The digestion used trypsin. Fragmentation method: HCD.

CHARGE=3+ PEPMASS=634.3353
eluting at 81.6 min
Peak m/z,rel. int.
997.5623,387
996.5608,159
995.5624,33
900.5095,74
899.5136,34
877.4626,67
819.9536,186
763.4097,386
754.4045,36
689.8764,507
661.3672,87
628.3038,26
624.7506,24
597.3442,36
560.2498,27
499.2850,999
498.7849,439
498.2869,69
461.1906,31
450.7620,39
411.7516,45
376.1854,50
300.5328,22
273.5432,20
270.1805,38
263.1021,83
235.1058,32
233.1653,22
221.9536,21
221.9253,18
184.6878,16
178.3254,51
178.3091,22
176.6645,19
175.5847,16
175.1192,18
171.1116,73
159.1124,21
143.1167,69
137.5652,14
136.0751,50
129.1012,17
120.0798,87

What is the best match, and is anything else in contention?
- FDLFGGAEELPPSLRPR [near certain, 99%]

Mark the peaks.
y1 = 175.1192; y7++ = 411.7516; y10++ = 597.3442; y12++ = 661.3672; y13++ = 689.8764; y14++ = 763.4097; y15++ = 819.9536; y16++ = 877.4626; b2 = 263.1021; b3 = 376.1854; y14-H2O++ = 754.4045; a2 = 235.1058; imm(F) = 120.0798

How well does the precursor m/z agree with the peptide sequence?
Calculated m/z 634.3354 implies an error of -0.1 ppm.

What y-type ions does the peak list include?
y1, y7, y10, y12, y13, y14, y15 and y16.